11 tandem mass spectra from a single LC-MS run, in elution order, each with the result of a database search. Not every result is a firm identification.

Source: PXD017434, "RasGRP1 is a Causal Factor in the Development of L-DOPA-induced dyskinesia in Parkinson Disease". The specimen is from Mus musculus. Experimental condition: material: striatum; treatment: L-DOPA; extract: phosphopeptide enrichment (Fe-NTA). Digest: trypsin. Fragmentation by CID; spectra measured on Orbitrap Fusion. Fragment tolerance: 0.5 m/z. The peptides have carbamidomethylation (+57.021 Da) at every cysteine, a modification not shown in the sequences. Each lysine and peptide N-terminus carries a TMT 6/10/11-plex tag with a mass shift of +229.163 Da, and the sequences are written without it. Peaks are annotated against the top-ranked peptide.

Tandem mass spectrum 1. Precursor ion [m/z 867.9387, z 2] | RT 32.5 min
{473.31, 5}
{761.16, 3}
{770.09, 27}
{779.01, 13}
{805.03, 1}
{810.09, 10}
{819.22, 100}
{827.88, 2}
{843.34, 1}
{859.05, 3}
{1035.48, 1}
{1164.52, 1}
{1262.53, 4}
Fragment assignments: y2 = 473.31, b8 = 1262.53, b7-H3PO4 = 1035.48, b8-H3PO4 = 1164.52, precursor-H3PO4 2+ = 819.22, precursor-H2O 2+ = 859.05
Likeliest peptide: RGS(ph)RSS(ph)IEPK
Certainty: very weak
Alternative assignments: RGSRS(ph)S(ph)IEPK, very weak; RGS(ph)RS(ph)SIEPK, very weak
Positional isomers that this scan does not fully resolve.
Neutral mass: 1733.863 Da

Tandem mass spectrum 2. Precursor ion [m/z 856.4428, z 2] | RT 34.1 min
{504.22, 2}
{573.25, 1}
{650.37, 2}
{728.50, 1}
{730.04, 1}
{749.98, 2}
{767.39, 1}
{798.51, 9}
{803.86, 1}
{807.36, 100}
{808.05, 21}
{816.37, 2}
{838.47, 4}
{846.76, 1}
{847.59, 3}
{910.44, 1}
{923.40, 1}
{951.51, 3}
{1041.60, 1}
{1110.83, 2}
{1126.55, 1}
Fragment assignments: precursor-H3PO4 2+ = 807.36, precursor-H2O 2+ = 847.59
Likeliest peptide: ASHSTSQLS(ph)QK
Certainty: weak
Neutral mass: 1710.871 Da

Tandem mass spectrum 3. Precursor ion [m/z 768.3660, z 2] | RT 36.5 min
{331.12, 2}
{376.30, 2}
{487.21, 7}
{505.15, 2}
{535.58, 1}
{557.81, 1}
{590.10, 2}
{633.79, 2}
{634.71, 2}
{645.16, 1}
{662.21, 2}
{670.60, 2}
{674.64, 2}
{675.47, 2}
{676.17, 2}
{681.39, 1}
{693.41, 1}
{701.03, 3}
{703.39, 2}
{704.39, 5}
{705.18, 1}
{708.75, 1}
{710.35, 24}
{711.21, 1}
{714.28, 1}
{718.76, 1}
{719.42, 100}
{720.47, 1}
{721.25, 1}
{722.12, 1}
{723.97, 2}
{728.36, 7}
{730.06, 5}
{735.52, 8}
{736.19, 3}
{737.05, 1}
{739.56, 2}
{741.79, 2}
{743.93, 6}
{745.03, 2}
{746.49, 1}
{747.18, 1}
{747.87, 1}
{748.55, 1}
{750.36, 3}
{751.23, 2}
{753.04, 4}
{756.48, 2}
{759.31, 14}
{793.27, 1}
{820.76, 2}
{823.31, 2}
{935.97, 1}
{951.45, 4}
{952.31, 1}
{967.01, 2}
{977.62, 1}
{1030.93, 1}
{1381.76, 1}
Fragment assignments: y1 = 376.30, y2 = 505.15, y4 = 735.52, y6 = 951.45, b5-H3PO4 = 703.39, precursor-H3PO4 2+ = 719.42, precursor-H2O 2+ = 759.31, y6 13C = 952.31
Likeliest peptide: TSS(ph)SETEEK
Certainty: weak
Alternative assignments: TS(ph)SSETEEK, very weak
Positional isomers that this scan does not fully resolve.
Organism: Mus musculus; Neutral mass: 1534.717 Da

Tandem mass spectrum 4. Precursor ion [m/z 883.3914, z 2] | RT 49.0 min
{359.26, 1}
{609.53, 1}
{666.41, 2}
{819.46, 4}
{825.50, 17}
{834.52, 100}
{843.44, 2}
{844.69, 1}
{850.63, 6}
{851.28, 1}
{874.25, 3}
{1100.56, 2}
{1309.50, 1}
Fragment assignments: b1 = 359.26, b3 = 609.53, b4 = 666.41, y12-H3PO4 = 1309.50, precursor-H3PO4 2+ = 834.52, precursor-H2O 2+ = 874.25
Likeliest peptide: EHLGPGSS(ph)QEMER
Certainty: weak
Alternative assignments: EHLGPGS(ph)SQEMER, weak
Positional isomers that this scan does not fully resolve.
Organism: Mus musculus; Neutral mass: 1764.768 Da

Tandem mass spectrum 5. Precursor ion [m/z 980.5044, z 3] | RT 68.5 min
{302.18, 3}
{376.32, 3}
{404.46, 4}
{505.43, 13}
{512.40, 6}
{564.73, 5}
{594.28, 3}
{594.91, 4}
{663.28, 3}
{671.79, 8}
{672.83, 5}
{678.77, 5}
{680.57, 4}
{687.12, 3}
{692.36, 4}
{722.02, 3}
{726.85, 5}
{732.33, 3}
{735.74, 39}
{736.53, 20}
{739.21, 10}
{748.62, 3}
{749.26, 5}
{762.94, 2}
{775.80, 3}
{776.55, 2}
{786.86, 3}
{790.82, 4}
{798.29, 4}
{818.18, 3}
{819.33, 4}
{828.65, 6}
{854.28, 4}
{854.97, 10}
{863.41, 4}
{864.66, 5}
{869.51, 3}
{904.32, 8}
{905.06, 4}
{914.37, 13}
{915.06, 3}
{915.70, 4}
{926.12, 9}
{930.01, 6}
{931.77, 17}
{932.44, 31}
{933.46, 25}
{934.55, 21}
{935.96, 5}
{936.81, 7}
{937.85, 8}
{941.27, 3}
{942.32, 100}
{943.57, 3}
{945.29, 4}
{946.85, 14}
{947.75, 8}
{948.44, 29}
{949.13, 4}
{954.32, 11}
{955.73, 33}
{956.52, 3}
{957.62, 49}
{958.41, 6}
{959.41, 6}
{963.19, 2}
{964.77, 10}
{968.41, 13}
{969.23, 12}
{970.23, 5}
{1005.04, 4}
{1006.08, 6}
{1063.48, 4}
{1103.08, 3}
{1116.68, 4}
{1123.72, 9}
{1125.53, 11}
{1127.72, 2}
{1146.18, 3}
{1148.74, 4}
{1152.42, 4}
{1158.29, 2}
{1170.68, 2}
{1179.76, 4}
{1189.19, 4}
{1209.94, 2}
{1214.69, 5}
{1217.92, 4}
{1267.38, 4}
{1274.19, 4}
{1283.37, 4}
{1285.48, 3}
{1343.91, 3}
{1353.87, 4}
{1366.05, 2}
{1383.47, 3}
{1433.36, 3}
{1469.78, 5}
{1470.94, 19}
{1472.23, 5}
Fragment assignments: y1 = 376.32, y2 = 505.43, y5 = 748.62, y7 = 932.44, y12 = 1469.78, y12 2+ = 735.74, b6 = 1127.72, b9 = 1470.94, b13 2+ = 914.37, b17 2+ = 1125.53, y9-H3PO4 = 1116.68, b14-H3PO4 2+ = 955.73
Likeliest peptide: DKTPVQSQQPSATT(ph)PSGADEK
Certainty: very weak
Alternative assignments: DKTPVQSQQPSAT(ph)TPSGADEK, very weak; DKTPVQSQQPS(ph)ATTPSGADEK, very weak
Positional isomers that this scan does not fully resolve.
Organism: Mus musculus; Neutral mass: 2938.491 Da

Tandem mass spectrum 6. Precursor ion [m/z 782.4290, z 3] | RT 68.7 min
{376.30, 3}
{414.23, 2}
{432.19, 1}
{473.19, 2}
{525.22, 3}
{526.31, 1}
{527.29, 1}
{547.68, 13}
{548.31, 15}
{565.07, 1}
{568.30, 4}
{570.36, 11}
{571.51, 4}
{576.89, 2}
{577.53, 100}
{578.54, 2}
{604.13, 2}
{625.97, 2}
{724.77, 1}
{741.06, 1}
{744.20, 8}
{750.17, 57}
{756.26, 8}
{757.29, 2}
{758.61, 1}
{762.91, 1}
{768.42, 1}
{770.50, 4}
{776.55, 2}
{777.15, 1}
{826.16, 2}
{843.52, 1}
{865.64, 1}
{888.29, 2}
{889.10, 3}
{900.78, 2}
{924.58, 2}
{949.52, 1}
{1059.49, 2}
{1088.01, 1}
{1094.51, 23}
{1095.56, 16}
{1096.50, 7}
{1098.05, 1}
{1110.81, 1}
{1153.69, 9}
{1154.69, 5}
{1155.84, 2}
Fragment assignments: y1 = 376.30, y3 = 570.36, y5 = 756.26, y9 = 1094.51, y9 2+ = 547.68, b2-H2O = 414.23, b7-H3PO4 = 1153.69, b7-H3PO4 2+ or y12 3+ = 577.53, precursor-H3PO4 3+ = 750.17, y3 13C = 571.51, y5 13C = 757.29, y9 13C = 1095.56, b7-H3PO4 13C = 1154.69
Likeliest peptide: TTPSPKT(ph)PPGSGEPPK
Certainty: weak
Alternative assignments: TTPS(ph)PKTPPGSGEPPK, weak; TT(ph)PSPKTPPGSGEPPK, very weak
Positional isomers that this scan does not fully resolve.
Organism: Mus musculus; Neutral mass: 2344.265 Da

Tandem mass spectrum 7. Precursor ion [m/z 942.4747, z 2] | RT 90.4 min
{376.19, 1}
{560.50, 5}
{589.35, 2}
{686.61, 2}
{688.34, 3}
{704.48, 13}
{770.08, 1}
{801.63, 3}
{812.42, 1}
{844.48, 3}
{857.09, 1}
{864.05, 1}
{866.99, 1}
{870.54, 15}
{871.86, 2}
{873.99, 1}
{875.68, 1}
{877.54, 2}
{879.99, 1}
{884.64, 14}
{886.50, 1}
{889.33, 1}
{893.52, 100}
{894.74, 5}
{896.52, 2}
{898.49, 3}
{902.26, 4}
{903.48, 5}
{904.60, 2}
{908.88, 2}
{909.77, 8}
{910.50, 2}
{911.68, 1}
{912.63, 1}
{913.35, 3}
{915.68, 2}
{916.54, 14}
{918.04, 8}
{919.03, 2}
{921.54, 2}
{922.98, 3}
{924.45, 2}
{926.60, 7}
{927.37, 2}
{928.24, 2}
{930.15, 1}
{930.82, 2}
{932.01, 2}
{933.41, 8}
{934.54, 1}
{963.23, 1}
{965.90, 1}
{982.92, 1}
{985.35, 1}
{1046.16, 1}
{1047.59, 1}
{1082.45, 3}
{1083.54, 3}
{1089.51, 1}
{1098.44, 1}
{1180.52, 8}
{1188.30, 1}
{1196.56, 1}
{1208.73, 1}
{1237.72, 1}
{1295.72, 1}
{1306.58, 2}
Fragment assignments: y3 = 560.50, y5 = 704.48, y7 = 916.54, b3 = 589.35, b4 = 688.34, b8 = 1180.52, y7-H2O = 898.49, b6-H3PO4 = 870.54, b8-H3PO4 = 1082.45, b10-H2O = 1306.58, precursor-H3PO4 2+ = 893.52, precursor-H2O 2+ = 933.41
Likeliest peptide: TEEVLS(ph)PDGSPSK
Certainty: very strong
Molecular formula: C72[13C]8H133N16[15N]2O31P; Bond coverage: 5 of 12; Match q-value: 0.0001; Organism: Mus musculus; Neutral mass: 1882.935 Da

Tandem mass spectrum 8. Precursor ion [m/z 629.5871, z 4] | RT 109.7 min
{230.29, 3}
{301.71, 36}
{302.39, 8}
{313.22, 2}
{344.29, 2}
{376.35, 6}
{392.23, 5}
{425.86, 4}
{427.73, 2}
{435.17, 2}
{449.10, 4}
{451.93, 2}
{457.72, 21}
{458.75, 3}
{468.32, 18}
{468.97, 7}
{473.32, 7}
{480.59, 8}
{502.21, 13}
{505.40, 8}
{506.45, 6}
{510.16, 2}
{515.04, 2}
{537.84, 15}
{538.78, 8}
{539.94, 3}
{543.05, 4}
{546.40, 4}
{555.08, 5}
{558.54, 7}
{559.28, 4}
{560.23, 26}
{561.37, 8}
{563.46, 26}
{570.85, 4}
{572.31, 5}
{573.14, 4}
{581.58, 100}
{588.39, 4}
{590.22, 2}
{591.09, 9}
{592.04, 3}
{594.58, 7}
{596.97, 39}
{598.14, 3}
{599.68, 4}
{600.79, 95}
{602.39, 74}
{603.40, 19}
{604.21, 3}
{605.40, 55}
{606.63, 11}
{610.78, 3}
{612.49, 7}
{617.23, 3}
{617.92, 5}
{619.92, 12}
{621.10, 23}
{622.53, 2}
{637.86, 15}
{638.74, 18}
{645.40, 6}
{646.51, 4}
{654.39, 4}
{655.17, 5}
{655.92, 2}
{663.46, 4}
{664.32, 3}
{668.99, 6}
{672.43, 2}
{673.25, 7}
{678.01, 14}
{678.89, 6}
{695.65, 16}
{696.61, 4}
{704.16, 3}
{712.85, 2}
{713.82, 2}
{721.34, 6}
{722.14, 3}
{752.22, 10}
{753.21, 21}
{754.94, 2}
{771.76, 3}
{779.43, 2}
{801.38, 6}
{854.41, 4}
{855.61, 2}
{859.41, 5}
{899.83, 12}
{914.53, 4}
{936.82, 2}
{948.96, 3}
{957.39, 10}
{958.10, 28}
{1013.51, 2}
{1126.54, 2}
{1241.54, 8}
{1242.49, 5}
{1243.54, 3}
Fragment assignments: y3 = 602.39, y4 2+ = 480.59, y6 2+ = 581.58, y8 2+ = 695.65, b2 = 457.72, b3 = 558.54, b6 = 899.83, b10 2+ = 678.01, b14-H3PO4 2+ = 957.39, precursor-H3PO4 4+ = 605.40, b2 13C = 458.75, y3 13C = 603.40
Likeliest peptide: NLTSS(ph)SLNDISDKPEK
Certainty: weak
Alternative assignments: NLTSSS(ph)LNDISDKPEK, very weak; NLTS(ph)SSLNDISDKPEK, very weak
Positional isomers that this scan does not fully resolve.
Organism: Mus musculus; Neutral mass: 2514.319 Da

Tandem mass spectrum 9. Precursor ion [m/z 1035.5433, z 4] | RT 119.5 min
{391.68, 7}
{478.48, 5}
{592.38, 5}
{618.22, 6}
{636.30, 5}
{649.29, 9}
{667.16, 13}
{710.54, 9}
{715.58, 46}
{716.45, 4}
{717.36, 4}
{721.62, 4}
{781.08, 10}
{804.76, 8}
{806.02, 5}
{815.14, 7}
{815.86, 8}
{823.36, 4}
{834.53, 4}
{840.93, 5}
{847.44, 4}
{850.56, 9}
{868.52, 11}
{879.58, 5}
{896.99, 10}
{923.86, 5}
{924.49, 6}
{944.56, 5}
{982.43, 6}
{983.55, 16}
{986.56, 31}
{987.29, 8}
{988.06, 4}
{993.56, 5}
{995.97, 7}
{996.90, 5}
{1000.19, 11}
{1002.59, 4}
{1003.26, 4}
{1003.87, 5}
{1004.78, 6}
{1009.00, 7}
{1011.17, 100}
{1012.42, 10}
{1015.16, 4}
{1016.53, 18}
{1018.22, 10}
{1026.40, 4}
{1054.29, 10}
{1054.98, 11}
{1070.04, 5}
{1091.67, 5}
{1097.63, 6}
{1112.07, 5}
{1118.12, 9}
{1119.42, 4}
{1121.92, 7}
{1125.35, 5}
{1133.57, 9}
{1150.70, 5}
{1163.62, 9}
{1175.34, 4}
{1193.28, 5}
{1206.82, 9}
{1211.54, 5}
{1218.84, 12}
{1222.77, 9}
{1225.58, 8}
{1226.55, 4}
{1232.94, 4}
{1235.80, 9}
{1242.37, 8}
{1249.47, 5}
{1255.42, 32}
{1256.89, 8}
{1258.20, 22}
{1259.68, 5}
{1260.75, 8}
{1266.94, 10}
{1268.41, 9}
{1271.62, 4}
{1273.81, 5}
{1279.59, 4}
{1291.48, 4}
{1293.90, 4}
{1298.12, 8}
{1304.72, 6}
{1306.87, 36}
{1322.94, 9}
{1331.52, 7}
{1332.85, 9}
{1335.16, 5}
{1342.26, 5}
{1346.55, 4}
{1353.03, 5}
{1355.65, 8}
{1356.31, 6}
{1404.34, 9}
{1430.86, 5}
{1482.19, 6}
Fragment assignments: y6 = 944.56, y9 = 1235.80, y10 = 1332.85, y10 2+ = 667.16, y11 2+ = 715.58, y17 2+ = 1016.53, b12 2+ = 1054.98, b16 2+ = 1255.42, b19 2+ = 1404.34, y9-NH3 = 1218.84, b16-H3PO4 2+ = 1206.82, b17-H3PO4 2+ = 1242.37, b18-H3PO4 2+ = 1306.87, precursor-H3PO4 4+ = 1011.17
Likeliest peptide: TKS(ph)KGS(ph)LEITESQSADAEPPPPPKPDLSR
Certainty: very weak
Alternative assignments: TKSKGSLEIT(ph)ES(ph)QSADAEPPPPPKPDLSR, very weak; TKSKGS(ph)LEITES(ph)QSADAEPPPPPKPDLSR, very weak; T(ph)KSKGS(ph)LEITESQSADAEPPPPPKPDLSR, very weak
Positional isomers that this scan does not fully resolve.
Neutral mass: 4138.144 Da

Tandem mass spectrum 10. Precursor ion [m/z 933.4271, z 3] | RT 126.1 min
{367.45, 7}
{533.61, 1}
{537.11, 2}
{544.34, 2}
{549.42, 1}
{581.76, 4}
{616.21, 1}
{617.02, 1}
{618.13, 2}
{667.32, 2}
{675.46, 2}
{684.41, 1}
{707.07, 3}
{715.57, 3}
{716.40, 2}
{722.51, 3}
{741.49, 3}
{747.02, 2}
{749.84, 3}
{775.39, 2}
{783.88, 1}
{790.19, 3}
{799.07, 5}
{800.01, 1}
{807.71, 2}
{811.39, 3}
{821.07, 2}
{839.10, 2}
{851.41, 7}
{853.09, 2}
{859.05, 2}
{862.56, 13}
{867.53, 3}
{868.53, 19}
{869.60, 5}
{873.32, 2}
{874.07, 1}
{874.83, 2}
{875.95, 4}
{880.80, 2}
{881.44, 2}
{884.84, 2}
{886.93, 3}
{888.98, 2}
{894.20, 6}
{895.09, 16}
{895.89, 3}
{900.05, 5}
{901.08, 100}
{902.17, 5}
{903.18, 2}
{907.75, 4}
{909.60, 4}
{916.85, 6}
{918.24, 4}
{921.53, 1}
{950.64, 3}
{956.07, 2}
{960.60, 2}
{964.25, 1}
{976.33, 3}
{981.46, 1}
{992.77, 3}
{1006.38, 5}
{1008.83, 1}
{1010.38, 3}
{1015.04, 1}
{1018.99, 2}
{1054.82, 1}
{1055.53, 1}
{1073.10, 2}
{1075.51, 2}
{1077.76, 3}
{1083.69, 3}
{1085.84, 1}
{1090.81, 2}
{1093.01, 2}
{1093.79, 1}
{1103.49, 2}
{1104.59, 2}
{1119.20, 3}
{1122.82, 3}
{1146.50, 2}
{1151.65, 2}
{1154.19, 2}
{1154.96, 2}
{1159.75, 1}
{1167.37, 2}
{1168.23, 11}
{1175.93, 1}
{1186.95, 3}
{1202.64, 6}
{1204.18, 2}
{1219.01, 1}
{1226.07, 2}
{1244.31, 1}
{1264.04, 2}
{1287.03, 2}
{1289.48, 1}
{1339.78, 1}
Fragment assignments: y3 = 722.51, y4 = 851.41, y5 = 950.64, y10 2+ = 715.57, y11 2+ = 799.07, y17 2+ = 1168.23, b1 = 367.45, b8 = 1202.64, y16-H3PO4 2+ = 1075.51, y17-H3PO4 2+ = 1119.20, b14-H3PO4 2+ = 875.95, precursor-H3PO4 3+ = 901.08
Likeliest peptide: HPSIET(ph)LDS(ph)PTGSHVEWCK
Certainty: weak
Alternative assignments: HPS(ph)IETLDS(ph)PTGSHVEWCK, very weak; HPSIET(ph)LDSPT(ph)GSHVEWCK, very weak; HPS(ph)IETLDSPT(ph)GSHVEWCK, very weak
Positional isomers that this scan does not fully resolve.
Organism: Mus musculus; Neutral mass: 2797.259 Da

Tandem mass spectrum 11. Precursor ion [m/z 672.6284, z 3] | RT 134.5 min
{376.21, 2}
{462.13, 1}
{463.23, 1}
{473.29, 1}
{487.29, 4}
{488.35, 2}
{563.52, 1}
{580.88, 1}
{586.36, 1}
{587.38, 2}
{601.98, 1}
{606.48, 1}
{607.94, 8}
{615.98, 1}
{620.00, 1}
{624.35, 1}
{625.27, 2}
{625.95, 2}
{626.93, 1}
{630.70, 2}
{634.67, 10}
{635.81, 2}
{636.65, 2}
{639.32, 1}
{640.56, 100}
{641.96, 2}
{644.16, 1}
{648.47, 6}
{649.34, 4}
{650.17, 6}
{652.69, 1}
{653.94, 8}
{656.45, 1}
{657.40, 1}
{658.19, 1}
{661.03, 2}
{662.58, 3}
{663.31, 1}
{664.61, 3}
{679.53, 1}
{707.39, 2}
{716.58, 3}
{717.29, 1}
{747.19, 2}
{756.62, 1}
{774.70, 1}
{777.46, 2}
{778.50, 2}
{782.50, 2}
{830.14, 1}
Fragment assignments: y11 2+ = 650.17, y6-H3PO4 = 648.47, b12-H3PO4 2+ = 778.50
Likeliest peptide: SRIMGLSES(ph)SS(ph)ETSR
Certainty: very weak
Alternative assignments: SRIMGLS(ph)ESSS(ph)ETSR, very weak; SRIMGLSES(ph)SSETS(ph)R, very weak; SRIMGLS(ph)ESSSETS(ph)R, very weak
Positional isomers that this scan does not fully resolve.
Neutral mass: 2014.863 Da